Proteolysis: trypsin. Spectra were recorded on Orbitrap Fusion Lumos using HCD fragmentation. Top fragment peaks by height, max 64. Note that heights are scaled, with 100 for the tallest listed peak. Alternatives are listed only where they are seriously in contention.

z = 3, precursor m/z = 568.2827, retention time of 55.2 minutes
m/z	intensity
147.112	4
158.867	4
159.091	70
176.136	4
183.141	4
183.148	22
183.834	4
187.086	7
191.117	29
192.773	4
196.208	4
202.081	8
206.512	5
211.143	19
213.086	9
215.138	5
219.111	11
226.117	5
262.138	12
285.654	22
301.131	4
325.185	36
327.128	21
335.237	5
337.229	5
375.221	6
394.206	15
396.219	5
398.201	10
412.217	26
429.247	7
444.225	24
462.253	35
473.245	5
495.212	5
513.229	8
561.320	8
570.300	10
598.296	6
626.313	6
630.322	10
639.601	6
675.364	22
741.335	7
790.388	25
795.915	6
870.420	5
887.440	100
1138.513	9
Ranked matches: {"FAPLNSWPDNVSLDK": "99%"}
Formula: C78H115N19O24 | Precursor mass error: -5.8 ppm | Matched intensity: 78% | Bond coverage: 11 of 14 | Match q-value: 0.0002 | Observed mass: 1701.826 Da | Order not fixed by the main ion series: F1-A2, P3-L4, N5-S6
Explained peaks: [(147.112, "y1"), (159.091, "Imm-W"), (183.148, "int(PL-CO)"), (191.117, "a2"), (202.081, "int(NS)"), (211.143, "int(PL)"), (213.086, "int(PD)"), (219.111, "b2"), (262.138, "y2"), (325.185, "int(PLN)"), (327.128, "int(PDN)"), (375.221, "y3"), (396.219, "int(APLN)"), (412.217, "int(PLNS)"), (429.247, "b4"), (444.225, "y8^2"), (462.253, "y4"), (513.229, "int(PDNVS)"), (561.320, "y5"), (598.296, "int(PLNSW)"), (626.313, "int(PDNVSL)"), (630.322, "b6"), (675.364, "y6"), (790.388, "y7"), (870.420, "y8-NH3"), (887.440, "y8")]